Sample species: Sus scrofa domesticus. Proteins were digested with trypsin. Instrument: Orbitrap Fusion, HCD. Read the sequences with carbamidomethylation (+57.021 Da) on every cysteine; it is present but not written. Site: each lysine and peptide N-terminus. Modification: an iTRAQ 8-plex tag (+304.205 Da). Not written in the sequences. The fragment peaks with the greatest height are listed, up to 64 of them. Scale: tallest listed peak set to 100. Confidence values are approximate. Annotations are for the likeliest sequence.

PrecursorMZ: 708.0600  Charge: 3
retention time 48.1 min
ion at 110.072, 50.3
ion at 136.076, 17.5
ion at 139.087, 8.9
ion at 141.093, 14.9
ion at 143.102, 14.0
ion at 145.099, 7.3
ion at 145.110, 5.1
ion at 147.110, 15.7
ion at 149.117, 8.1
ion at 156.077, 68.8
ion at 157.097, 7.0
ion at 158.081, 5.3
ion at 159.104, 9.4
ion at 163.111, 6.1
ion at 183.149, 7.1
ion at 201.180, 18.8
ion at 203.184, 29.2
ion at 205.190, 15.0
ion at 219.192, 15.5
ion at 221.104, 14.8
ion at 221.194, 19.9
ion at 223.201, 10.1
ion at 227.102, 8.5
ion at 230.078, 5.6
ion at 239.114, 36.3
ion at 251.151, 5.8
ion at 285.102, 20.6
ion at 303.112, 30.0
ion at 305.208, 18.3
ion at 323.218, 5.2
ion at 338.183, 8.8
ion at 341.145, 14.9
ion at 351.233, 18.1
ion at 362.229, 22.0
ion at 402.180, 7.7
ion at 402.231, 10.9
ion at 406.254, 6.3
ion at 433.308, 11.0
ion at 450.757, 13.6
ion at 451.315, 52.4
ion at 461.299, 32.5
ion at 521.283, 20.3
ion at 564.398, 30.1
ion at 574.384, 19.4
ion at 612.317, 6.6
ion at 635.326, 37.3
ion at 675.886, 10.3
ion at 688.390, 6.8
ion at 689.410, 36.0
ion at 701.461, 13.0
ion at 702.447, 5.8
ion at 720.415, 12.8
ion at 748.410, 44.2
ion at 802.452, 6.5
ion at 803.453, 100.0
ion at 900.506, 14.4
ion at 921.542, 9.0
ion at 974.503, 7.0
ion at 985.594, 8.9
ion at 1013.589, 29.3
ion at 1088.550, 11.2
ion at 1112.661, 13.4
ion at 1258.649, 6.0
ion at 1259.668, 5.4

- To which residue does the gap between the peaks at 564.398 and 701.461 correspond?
  With a residue mass of 137.059, histidine (H) matches the gap of 137.063.

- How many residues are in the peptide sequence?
  13 residues long.

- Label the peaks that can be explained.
  451.315	y1
564.398	y2
701.461	y3
351.233	y3(2+)
921.542	y5
406.254	b1
521.283	b2
635.326	b3
748.410	b4
974.503	b6
1088.550	b7
1258.649	b9
433.308	y1-H2O
720.415	a4
341.145	int. PEN
110.072	H immonium
136.076	Y immonium

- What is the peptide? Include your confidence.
  - TDNLPENLGYHLK (prob. 0.99)

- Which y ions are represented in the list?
  y1, y2, y3 and y5.

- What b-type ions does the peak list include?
  b1, b2, b3, b4, b6, b7 and b9.

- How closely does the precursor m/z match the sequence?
  With a calculated m/z of 708.0633, the error comes to -4.6 ppm.